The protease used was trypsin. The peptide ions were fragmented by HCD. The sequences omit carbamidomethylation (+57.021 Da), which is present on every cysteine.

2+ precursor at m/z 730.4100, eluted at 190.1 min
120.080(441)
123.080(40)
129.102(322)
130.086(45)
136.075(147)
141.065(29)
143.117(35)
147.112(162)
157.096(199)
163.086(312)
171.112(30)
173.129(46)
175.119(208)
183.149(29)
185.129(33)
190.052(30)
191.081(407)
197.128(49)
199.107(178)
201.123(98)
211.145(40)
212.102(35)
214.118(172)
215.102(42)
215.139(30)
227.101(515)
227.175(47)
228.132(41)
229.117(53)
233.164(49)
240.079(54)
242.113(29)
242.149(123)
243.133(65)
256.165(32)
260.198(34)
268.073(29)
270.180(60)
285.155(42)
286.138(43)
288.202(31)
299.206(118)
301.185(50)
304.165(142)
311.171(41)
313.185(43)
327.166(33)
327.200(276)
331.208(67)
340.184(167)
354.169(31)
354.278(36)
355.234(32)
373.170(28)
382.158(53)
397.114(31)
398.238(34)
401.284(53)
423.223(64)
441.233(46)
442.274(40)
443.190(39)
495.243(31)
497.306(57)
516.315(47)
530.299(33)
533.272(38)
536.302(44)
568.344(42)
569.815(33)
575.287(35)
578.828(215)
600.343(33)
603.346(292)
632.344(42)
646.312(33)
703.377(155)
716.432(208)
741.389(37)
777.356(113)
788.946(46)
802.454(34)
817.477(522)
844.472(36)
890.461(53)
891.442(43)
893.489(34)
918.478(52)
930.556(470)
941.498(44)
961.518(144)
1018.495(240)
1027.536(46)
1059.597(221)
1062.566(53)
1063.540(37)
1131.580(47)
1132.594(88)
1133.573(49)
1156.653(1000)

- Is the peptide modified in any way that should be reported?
  Yes, it bears carbamylation on the N-terminus.

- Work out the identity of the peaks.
  120.08 immonium F, 163.09 a_1, 173.13 internal-IS-CO, 175.12 y_1, 183.15 internal-IP-CO, 191.08 b_1, 197.13 internal-IT-H2O, 199.11 internal-PE-CO, 201.12 internal-IS, 211.15 internal-IP, 215.14 internal-IT, 227.10 internal-PE, 227.18 internal-IL, 229.12 internal-DI, 243.13 internal-EI, 288.20 y_2, 304.17 b_2, 340.18 internal-IPE, 401.28 y_3, 441.23 internal-PEIT, 516.32 y_4, 530.30 y_9 2+, 578.83 y_10 2+, 603.35 y_5, 716.43 y_6, 817.48 y_7, 930.56 y_8, 1059.60 y_9, 1156.65 y_10

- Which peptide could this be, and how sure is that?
  1. (carb)-FIPEITISDILR (prob. 99%)

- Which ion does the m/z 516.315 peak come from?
  The annotation at m/z 516.315 is y_4, which stands for the last 4 residues (DILR), charge 1+.

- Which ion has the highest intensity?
  The m/z 1156.653 peak is y_10, meaning the last 10 residues (PEITISDILR), charge 1+.